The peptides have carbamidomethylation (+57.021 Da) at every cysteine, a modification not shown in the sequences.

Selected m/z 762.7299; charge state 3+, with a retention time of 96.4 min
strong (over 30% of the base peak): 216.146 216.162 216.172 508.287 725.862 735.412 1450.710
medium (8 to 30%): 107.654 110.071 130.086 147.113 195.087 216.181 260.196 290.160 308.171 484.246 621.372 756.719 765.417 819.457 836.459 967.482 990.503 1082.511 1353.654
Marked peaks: 147.11 y1 +K | 260.20 y2 +I | 765.42 y6 | 967.48 y8 +SD | 484.25 y8(2+) | 1082.51 y9 +D | 1353.65 y12 +GTI | 1450.71 y13 +P | 725.86 y13(2+) | 195.09 b2 +HG | 308.17 b3 +I | 508.29 b5 +TV | 621.37 b6 +L | 735.41 b7 +N | 836.46 b8 +T | 130.09 y1-NH3 | 290.16 b3-H2O | 756.72 parent-H2O(3+) | 110.07 imm. H
Leading candidate: HGITVLNTPGTIDSDYRGEIK - very high
Bonds covered: 12 of 20
Neutral mass: 2285.168 Da
Order not fixed by the main ion series: H1-G2, T4-V5, G10-I12, S14-D15, Y16-E19

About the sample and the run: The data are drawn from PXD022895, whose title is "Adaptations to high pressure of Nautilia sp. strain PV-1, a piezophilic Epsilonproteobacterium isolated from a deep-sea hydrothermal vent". The sample was taken from Nautilia sp. PV-1. The study examines how hydrostatic pressure affects protein expression in a piezophilic, thermophilic, chemolithoautotrophic deep-sea vent bacterium. Cells were grown in a high-pressure continuous culture at high pressure (20 MPa) and low pressure, and in low-pressure batch culture, and compared by label-free spectral-counting proteomics with two biological and two technical replicates. Cells lysed in Laemmli buffer with sonication and urea, SDS-PAGE gel bands trypsin-digested, peptides desalted on a precolumn and separated on a 75 µm nano column; label-free spectral counting on Q Exactive HF with nanoelectrospray. Sample conditions: strain: PV-1; material: cells; genome: NZ_CP026530. Enzyme used for proteolysis: trypsin. The measurements were made on Q Exactive HF.